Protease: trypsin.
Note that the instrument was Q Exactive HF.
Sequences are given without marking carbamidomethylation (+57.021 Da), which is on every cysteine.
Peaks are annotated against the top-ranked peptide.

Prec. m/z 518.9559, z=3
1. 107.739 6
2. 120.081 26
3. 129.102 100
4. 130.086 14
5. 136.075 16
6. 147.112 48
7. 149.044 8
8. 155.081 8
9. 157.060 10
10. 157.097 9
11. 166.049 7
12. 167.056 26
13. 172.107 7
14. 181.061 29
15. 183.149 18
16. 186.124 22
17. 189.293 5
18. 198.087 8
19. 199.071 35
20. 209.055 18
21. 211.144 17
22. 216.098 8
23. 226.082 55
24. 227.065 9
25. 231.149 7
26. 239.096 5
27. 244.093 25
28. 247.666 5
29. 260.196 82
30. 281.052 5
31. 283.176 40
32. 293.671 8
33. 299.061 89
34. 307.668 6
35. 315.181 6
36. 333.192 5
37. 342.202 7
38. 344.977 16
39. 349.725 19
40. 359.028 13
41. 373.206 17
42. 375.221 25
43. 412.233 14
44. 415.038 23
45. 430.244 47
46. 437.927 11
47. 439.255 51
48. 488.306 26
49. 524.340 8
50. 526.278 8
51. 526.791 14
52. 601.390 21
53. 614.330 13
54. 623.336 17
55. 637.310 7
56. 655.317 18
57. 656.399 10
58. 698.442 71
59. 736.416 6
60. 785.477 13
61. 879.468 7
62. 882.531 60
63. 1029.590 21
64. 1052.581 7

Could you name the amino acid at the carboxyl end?
That is lysine (K).

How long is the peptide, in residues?
14 amino acid residues.

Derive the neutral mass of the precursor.
Taking the proton mass 1.00728 off the m/z and then multiplying by 3 gives 1553.846 Da.

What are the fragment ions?
147.112 -> y1 | 260.196 -> y2 | 375.221 -> y3 | 488.306 -> y4 | 601.390 -> y5 | 698.442 -> y6 | 349.725 -> y6^2 | 785.477 -> y7 | 882.531 -> y8 | 1029.590 -> y9 | 437.927 -> y12^3 | 244.093 -> b2 | 129.102 -> y1-H2O | 130.086 -> y1-NH3 | 226.082 -> b2-H2O | 227.065 -> b2-NH3 | 655.317 -> b6-H2O | 216.098 -> a2 | 155.081 -> int PG | 183.149 -> int PL-CO | 186.124 -> int GK | 211.144 -> int PL | 283.176 -> int PGK | 333.192 -> int GKF | 342.202 -> int LLD | 430.244 -> int PGKF | 439.255 -> int PLLD | 614.330 -> int PGKFPS | 623.336 -> int PSPLLD | 120.081 -> Imm-F

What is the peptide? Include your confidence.
ENPGKFPSPLLDIK 0.99